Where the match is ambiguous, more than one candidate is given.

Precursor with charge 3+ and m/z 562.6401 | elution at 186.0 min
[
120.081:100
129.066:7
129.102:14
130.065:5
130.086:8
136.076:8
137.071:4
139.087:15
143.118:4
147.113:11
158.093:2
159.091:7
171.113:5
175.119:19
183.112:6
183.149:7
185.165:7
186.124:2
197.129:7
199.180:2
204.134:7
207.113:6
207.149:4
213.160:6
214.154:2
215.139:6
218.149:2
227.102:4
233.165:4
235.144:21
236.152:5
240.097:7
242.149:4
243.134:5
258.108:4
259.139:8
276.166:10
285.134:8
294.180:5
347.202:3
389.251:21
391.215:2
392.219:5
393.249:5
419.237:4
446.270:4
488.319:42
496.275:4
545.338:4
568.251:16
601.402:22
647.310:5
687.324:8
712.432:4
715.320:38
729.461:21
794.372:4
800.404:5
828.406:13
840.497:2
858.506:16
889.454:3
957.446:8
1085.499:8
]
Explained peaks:
m/z 175.119: y1
m/z 276.166: y2
m/z 389.251: y3
m/z 488.319: y4
m/z 601.402: y5
m/z 729.461: y6
m/z 858.506: y7
m/z 285.134: b2
m/z 568.251: b5
m/z 715.320: b6
m/z 828.406: b7
m/z 957.446: b8
m/z 1085.499: b9
m/z 158.093: y1-NH3
m/z 259.139: y2-NH3
m/z 186.124: y3-H2O^2
m/z 236.152: y4-NH3^2
m/z 712.432: y6-NH3
m/z 840.497: y7-H2O
m/z 687.324: a6
m/z 800.404: a7
m/z 185.165: int(IV-CO)
m/z 197.129: int(LT-H2O)
m/z 213.160: int(IV)
m/z 214.154: int(QI-CO)
m/z 215.139: int(LT)
m/z 227.102: int(PE)
m/z 240.097: int(EQ-H2O)
m/z 242.149: int(QI)
m/z 243.134: int(LE)
m/z 258.108: int(EQ)
m/z 120.081: imm(F)
Leading candidate: HFGPEFLEQIVLTR 0.99
PTMs: none; Intensity explained: 69%; Organism: Taeniopygia guttata; Order not shown by the fragments: H1-F2, G3-E5

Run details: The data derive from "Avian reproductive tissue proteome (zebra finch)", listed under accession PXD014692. Sample species: Taeniopygia guttata. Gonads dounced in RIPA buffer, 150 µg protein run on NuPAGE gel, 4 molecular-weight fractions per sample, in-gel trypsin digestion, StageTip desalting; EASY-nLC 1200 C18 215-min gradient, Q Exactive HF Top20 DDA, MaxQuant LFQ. Cleaved with trypsin. Fragmented using HCD.